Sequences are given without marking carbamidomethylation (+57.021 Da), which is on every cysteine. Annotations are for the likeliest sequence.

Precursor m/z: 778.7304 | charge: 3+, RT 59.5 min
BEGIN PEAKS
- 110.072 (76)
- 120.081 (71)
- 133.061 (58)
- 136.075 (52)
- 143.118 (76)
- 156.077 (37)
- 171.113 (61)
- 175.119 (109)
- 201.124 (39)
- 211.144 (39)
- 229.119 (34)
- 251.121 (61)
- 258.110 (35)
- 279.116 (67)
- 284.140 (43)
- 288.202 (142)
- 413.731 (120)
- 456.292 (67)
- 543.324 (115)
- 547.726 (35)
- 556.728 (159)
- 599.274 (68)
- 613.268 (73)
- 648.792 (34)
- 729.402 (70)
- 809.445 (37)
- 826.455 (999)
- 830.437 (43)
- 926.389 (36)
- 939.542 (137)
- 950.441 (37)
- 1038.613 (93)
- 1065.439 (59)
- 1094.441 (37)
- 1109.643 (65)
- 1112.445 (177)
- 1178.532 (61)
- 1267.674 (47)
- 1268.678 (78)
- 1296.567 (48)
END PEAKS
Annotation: {"y1": 175.119, "y4": 456.292, "y5": 543.324, "y6": 729.402, "y7": 826.455, "y7^2": 413.731, "y8": 939.542, "y9": 1038.613, "y10": 1109.643, "b8": 926.389, "b10": 1112.445, "b10^2": 556.728, "b11^2": 613.268, "b12": 1296.567, "b12^2": 648.792, "b10-H2O": 1094.441, "b10-H2O^2": 547.726, "internal-GI-CO": 143.118, "internal-GI": 171.113, "internal-PL": 211.144, "internal-AEG": 258.110, "internal-PW": 284.140, "immonium H": 110.072}
Rank 1: EM[+15.9949]HPLCAAEGIAVLPWSPLAR, probability 99%
PTMs: oxidation on M2
Precursor error: +1.4 ppm
Explained intensity: 73%
Cleavages seen: 10 of 20
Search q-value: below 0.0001

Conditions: enzyme=trypsin. Precursors were fragmented using HCD; instrument: Q Exactive.